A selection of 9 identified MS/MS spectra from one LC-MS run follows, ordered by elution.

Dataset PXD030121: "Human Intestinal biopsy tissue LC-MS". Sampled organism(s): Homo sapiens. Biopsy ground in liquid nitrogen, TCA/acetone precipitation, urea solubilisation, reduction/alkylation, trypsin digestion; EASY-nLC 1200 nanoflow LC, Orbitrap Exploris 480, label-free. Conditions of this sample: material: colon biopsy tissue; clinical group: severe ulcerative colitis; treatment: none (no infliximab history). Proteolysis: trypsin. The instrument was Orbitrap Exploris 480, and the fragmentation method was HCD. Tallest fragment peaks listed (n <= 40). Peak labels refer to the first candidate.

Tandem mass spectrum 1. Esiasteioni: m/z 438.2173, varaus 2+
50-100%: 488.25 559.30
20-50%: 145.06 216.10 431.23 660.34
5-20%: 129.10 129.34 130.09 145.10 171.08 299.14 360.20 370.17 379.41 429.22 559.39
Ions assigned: {"360.20": "y4", "431.23": "y5 +A", "488.25": "y6 +G", "559.30": "y7 +A", "660.34": "y8 +T", "145.06": "b2 +SG", "216.10": "b3 +A", "299.14": "b4-H2O", "370.17": "b5-H2O", "429.22": "precursor-H2O(2+)"}
Ranked matches:
* SGATAGAAGGR (confident, 99%)
Molecular formula: C33H58N14O14; Precursor error: -6.4 ppm; Species: Homo sapiens; Precursor neutral mass: 874.420 Da

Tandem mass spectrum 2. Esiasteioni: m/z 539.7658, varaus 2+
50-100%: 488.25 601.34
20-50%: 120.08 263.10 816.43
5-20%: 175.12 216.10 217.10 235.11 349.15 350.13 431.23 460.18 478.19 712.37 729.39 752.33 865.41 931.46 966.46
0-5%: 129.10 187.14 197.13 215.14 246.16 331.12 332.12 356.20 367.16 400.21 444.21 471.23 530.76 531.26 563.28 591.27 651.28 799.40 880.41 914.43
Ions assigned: {"175.12": "y1 +R", "246.16": "y2 +A", "431.23": "y4 +GQ", "488.25": "y5 +G", "601.34": "y6 +L", "729.39": "y7 +Q", "816.43": "y8 +S", "931.46": "y9 +D", "263.10": "b2 +FD", "350.13": "b3 +S", "478.19": "b4 +Q", "591.27": "b5 +L", "471.23": "y5-NH3", "712.37": "y7-NH3", "799.40": "y8-NH3", "914.43": "y9-NH3", "332.12": "b3-H2O", "460.18": "b4-H2O", "235.11": "a2", "563.28": "a5", "530.76": "precursor-H2O(2+)", "216.10": "internal SQ", "331.12": "internal DSQ", "444.21": "internal DSQL", "120.08": "imm. F"}
Ranked matches:
* FDSQLGGQAR (confident, 99%)
Molecular formula: C45H71N15O16; Precursor error: -3.0 ppm; Species: Homo sapiens; Precursor neutral mass: 1077.517 Da

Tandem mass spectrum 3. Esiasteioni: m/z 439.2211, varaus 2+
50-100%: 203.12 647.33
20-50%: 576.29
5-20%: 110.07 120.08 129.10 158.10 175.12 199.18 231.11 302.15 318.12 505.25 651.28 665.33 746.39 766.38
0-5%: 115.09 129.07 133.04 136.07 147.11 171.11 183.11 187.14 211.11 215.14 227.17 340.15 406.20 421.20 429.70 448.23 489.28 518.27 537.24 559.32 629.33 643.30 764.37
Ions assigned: {"175.12": "y1 +R", "448.23": "y3 +IC(cam)", "505.25": "y4 +G", "576.29": "y5 +A", "647.33": "y6 +A", "746.39": "y7 +V", "231.11": "b2 +MV", "302.15": "b3 +A", "318.12": "y2-NH3", "203.12": "a2", "129.07": "internal AG", "171.11": "internal VA", "133.04": "imm. C(cam)"}
Ranked matches:
* MVAAGIC(cam)R (confident, 99%)
Molecular formula: C35H64N12O10S2; Precursor error: -3.8 ppm; Species: Homo sapiens; Precursor neutral mass: 876.428 Da

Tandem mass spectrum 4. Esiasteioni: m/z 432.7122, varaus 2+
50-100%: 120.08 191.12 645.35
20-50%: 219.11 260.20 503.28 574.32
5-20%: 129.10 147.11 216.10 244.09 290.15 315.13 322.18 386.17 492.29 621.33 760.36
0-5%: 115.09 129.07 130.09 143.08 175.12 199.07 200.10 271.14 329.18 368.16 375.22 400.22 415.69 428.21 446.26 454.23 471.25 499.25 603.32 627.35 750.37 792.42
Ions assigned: {"175.12": "y1 +R", "322.18": "y2 +F", "492.29": "y4 +GI", "621.33": "y5 +E", "750.37": "y6 +E", "244.09": "b2 +NE", "603.32": "y5-H2O", "216.10": "a2", "120.08": "imm. F"}
Ranked matches:
* NEEGIFR (confident, 98%)
Molecular formula: C37H57N11O13; Precursor error: -4.5 ppm; Species: Homo sapiens; Precursor neutral mass: 863.410 Da
Probably co-isolated: AFAAGADIK, 2+, precursor 432.23. Ions: y1 147.11, b2 219.11, y2 260.20, b3 290.15, y3 375.22, y4 446.26, y5 503.28, y6 574.32, y7 645.35, y8 792.42

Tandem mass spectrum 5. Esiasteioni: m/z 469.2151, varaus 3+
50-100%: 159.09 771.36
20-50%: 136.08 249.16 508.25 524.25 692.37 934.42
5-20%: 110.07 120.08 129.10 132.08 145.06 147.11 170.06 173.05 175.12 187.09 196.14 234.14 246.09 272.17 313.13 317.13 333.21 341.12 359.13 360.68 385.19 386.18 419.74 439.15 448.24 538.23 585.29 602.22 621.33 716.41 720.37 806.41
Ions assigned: {"147.11": "y1 +K", "234.14": "y2 +S", "333.21": "y3 +V", "448.24": "y4 +D", "585.29": "y5 +H", "771.36": "y7 +GE", "386.18": "y7(2+)", "934.42": "y8 +Y", "524.25": "y9(2+) +L", "173.05": "b2 +DG", "359.13": "b3 +W", "129.10": "y1-H2O", "341.12": "b3-H2O", "145.06": "a2", "439.15": "internal GEHD", "110.07": "imm. H", "136.08": "imm. Y", "159.09": "imm. W"}
Ranked matches:
* DGWLYGEHDVSK (confident, 99%)
Molecular formula: C63H88N16O21; Precursor error: -5.3 ppm; Species: Homo sapiens; Precursor neutral mass: 1404.623 Da
Probably co-isolated: MNALFEGR, 2+, precursor 469.23. Ions: y1 175.12, b2 246.09, b3 317.13, y4 508.25, y5 621.33, y6 692.37, y7 806.41

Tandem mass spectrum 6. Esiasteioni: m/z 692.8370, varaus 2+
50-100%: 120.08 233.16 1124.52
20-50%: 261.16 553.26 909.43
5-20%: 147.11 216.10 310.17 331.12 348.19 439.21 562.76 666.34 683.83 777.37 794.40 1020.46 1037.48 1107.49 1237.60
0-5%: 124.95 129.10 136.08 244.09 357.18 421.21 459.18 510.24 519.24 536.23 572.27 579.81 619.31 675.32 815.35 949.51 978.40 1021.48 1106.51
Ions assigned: {"147.11": "y1 +K", "310.17": "y2 +Y", "439.21": "y3 +E", "553.26": "y4 +N", "666.34": "y5 +I", "794.40": "y6 +Q", "909.43": "y7 +D", "1037.48": "y8 +Q", "519.24": "y8(2+)", "1124.52": "y9 +S", "562.76": "y9(2+)", "1237.60": "y10 +L", "619.31": "y10(2+)", "261.16": "b2 +FL", "348.19": "b3 +S", "129.10": "y1-H2O", "421.21": "y3-H2O", "536.23": "y4-NH3", "777.37": "y6-NH3", "1020.46": "y8-NH3", "510.24": "y8-H2O(2+)", "1106.51": "y9-H2O", "1107.49": "y9-NH3", "233.16": "a2", "683.83": "precursor-H2O(2+)", "216.10": "internal SQ", "244.09": "internal QD", "331.12": "internal SQD", "357.18": "internal DQI", "459.18": "internal SQDQ", "120.08": "imm. F", "136.08": "imm. Y"}
Ranked matches:
* FLSQDQINEYK (confident, 99%)
Molecular formula: C62H93N15O21; Precursor error: -5.5 ppm; Species: Homo sapiens; Precursor neutral mass: 1383.659 Da

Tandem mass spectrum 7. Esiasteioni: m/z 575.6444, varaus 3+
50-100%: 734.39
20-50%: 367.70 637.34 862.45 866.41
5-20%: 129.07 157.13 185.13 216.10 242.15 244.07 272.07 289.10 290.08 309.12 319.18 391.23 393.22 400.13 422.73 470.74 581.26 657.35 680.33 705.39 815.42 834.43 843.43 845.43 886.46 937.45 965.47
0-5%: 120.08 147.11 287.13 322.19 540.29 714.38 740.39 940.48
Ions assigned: {"147.11": "y1 +K", "657.35": "y6", "714.38": "y7 +G", "815.42": "y8 +T", "886.46": "y9 +A", "242.15": "b2 +LQ", "740.39": "b6"}
Ranked matches:
* LQLEQQVATGPALDNK (probable, 90%)
Molecular formula: C74H125N21O26; Precursor error: +0.5 ppm; Species: Homo sapiens; Precursor neutral mass: 1723.911 Da

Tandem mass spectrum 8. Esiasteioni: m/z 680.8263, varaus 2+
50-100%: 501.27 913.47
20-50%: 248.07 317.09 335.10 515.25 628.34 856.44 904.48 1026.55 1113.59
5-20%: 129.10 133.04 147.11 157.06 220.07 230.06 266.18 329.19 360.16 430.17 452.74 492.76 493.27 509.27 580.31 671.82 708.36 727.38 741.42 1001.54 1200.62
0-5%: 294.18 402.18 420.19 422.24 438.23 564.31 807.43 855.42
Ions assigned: {"329.19": "y3 +GPR", "515.25": "y5 +GE", "628.34": "y6 +L", "741.42": "y7 +L", "856.44": "y8 +D", "913.47": "y9 +G", "1026.55": "y10 +L", "1113.59": "y11 +S", "1200.62": "y12 +S", "248.07": "b2 +C(cam)S", "335.10": "b3 +S", "230.06": "b2-H2O", "317.09": "b3-H2O", "430.17": "b4-H2O", "133.04": "a1", "220.07": "a2", "671.82": "precursor-H2O(2+)"}
Ranked matches:
* C(cam)SSLGDLLGEGPR (confident, 99%)
Molecular formula: C55H93N17O21S; Precursor error: -5.3 ppm; Species: Homo sapiens; Precursor neutral mass: 1359.638 Da

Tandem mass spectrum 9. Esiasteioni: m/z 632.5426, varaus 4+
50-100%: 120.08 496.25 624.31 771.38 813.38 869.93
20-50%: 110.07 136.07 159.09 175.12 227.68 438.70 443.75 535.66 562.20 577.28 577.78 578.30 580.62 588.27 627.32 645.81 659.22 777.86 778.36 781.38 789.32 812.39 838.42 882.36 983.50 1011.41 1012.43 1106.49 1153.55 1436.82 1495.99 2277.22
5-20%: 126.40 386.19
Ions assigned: {"627.32": "y5", "1153.55": "y10", "577.28": "y10(2+)", "645.81": "y11(2+) +H", "777.86": "y13(2+) +TY", "813.38": "y14(2+) +A", "869.93": "y15(2+) +L", "983.50": "y17(2+) +NI", "562.20": "b4", "789.32": "b6 +NI", "781.38": "y14-CH4SO(2+)", "659.22": "b5-NH3", "110.07": "imm. H", "136.07": "imm. Y", "159.09": "imm. W", "778.36": "y13(2+) 13C"}
Ranked matches:
* WDEMNILATYHPADKDYGLM(ox)K (probable, 90%)
Molecular formula: C113H167N27O35S2; Precursor error: -5.8 ppm; Species: Homo sapiens; Precursor neutral mass: 2526.141 Da